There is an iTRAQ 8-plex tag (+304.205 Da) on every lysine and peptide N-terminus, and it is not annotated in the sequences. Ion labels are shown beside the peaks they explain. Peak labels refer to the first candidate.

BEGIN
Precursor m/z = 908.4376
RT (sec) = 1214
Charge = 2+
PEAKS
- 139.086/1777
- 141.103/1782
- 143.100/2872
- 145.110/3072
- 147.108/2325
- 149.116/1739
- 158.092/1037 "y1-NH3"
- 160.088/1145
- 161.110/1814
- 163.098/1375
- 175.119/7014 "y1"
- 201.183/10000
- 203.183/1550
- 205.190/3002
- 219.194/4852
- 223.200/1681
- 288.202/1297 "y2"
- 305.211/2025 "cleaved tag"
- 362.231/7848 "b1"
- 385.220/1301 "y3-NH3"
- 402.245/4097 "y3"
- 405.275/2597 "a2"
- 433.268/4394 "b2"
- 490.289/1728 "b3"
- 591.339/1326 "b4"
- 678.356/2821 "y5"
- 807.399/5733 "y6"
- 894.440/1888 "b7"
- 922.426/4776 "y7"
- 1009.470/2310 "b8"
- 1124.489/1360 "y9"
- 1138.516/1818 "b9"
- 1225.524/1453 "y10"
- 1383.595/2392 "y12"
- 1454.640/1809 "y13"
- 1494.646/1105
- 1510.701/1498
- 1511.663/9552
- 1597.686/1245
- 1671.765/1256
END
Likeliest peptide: GAGTTSDDEFENLR (prob. 0.99)
Mods: only the fixed ones
Molecular formula: C68[13C]7H118N21[15N]O30
Calculated mass: 1814.8589 Da
Mass error: +0.9 ppm
Intensity explained: 53%
Bond coverage: 11 of 13
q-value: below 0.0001
Protein's organism: Acanthochromis polyacanthus
Order taken from the database: S6-D7, F10-E11

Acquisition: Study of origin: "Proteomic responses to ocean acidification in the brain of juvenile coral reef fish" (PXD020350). Taxon: Acanthochromis polyacanthus. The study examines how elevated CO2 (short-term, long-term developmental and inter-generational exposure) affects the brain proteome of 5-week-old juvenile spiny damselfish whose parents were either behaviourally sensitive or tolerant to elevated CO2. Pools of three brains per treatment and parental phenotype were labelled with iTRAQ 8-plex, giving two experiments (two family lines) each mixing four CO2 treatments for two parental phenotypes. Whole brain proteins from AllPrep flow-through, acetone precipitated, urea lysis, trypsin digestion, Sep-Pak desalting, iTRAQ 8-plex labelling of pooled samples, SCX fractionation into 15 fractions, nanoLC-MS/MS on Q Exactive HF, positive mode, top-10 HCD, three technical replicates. Digestion: trypsin. Mass spectrometer used: Q Exactive HF.